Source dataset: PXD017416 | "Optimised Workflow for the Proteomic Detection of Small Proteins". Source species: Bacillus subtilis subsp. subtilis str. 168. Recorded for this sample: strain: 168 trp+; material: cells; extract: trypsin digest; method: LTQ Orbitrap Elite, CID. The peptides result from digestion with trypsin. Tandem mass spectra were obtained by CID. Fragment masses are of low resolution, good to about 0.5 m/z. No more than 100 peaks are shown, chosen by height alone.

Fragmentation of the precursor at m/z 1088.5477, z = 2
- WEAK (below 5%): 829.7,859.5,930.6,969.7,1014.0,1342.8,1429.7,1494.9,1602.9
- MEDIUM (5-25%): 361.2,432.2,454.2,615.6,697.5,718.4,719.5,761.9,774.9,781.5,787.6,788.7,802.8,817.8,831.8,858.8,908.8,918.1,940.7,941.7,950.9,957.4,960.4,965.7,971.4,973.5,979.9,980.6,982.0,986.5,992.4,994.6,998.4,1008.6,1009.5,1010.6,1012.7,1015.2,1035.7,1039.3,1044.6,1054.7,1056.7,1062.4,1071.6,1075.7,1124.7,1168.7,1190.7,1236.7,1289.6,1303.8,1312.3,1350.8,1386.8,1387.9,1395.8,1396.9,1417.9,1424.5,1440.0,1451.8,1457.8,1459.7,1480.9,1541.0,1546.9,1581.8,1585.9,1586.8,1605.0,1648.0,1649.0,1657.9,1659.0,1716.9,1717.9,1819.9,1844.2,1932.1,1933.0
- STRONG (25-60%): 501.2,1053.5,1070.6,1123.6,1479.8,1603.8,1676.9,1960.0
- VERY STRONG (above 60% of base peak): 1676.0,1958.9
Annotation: y(5) at 501.2, y(7) +PV at 697.5, y(9) +NE at 940.7, y(10) +L at 1053.5, y(11) +D at 1168.7, y(13) +NI at 1395.8, y(14) +E[+21.9819] at 1546.9, y(15) +G at 1603.8, y(16) +L at 1716.9, y(18) 2+ +NV at 965.7, y(19) 2+ +F at 1039.3, b(3) +VFN at 361.2, b(7) at 781.5, b(9) +NI at 1008.6, b(10) +D at 1123.6, b(11) +L at 1236.7, b(12) +N at 1350.8, b(13) +E at 1479.8, b(15) +PV at 1676.0, b(18) +PAD at 1958.9, y(10)-H2O at 1035.7, y(15)-H2O at 1585.9, y(15)-NH3 at 1586.8, b(15)-H2O at 1657.9, a(4) at 432.2, a(9) at 980.6, a(13) at 1451.8, b(9) isotope at 1009.5, y(10) isotope at 1054.7, b(10) isotope at 1124.7, b(13) isotope at 1480.9, y(15) isotope at 1605.0, b(15) isotope at 1676.9, y(16) isotope at 1717.9, b(18) isotope at 1960.0
Best candidate: VFNVLGENIDLNEPVPADAK with a sodium ion in place of a proton (+21.982 Da); the site is not settled
Estimated confidence: fairly high, 90%
From protein: ATP synthase subunit beta (atpD, P37809)
Measured neutral mass: 2175.081 Da